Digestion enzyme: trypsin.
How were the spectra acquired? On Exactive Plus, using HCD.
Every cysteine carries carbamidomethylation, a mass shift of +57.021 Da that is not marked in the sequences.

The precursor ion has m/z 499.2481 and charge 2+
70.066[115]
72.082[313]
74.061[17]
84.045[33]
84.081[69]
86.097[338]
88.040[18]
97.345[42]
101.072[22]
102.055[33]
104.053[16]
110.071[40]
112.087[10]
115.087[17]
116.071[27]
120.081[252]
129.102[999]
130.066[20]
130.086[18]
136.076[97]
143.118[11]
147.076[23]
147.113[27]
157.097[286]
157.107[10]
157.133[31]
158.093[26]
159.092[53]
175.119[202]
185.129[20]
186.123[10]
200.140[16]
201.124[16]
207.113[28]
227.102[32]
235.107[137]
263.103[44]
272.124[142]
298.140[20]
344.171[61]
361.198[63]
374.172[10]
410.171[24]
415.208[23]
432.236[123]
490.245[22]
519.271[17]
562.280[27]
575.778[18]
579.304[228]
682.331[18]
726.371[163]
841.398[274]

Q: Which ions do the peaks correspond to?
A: {"175.119": "y1", "361.198": "y2", "432.236": "y3", "579.304": "y4", "726.371": "y5", "841.398": "y6", "157.097": "b2", "272.124": "b3", "157.107": "y1-18", "158.093": "y1-17", "344.171": "y2-17", "415.208": "y3-17", "562.280": "y4-17", "129.102": "a2", "490.245": "parent-18(2+)", "235.107": "internal DF-28", "263.103": "internal DF", "410.171": "internal DFF", "72.082": "immonium V", "88.040": "immonium D", "112.087": "immonium R-17", "120.081": "immonium F", "159.092": "immonium W"}

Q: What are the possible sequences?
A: GVDFFAWR, probability 0.99